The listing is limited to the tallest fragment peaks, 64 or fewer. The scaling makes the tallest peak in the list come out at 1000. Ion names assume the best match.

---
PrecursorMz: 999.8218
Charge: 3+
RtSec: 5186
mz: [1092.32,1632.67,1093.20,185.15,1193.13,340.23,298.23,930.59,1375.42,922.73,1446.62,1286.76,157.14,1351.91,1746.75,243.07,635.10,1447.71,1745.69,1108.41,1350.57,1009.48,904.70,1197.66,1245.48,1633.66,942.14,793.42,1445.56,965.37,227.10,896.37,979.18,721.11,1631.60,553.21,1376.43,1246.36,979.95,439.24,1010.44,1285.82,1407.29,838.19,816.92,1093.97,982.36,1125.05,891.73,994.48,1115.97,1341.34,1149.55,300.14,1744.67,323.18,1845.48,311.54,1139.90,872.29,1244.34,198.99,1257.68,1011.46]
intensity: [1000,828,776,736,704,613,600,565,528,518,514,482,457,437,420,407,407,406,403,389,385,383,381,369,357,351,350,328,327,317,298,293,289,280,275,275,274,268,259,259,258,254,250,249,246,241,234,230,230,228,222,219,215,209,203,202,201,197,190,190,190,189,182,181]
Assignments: y5 at 635.10 | y11 at 1375.42 | y12 at 1446.62 | y13 at 1632.67 | y13^2 at 816.92 | y14 at 1745.69 | y15^2 at 922.73 | y18^2 at 1092.32 | y19^2 at 1149.55 | y20^2 at 1193.13 | y21^2 at 1257.68 | y22^2 at 1285.82 | y23^2 at 1350.57 | y24^2 at 1407.29 | b2 at 185.15 | b3 at 298.23 | b18^2 at 994.48 | a2 at 157.14 | y11 isotope at 1376.43 | y12 isotope at 1447.71 | y13 isotope at 1633.66 | y14 isotope at 1746.75
First choice: ALLEGESNPEIVIWAEHVEN[Deamidated]MPSEFR (prob. 0.80); alternatively ALLEGESN[Deamidated]PEIVIWAEHVENMPSEFR (prob. 0.05)
Protein: Synemin (SYNM, O15061)
Precursor neutral mass: 2996.444 Da

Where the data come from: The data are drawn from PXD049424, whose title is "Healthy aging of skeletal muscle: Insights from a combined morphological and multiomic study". organism=Homo sapiens. The protein sample was treated with trypsin for digestion. Run on Orbitrap Fusion Lumos, fragmented with HCD. Fragment m/z values are accurate only to about 0.5.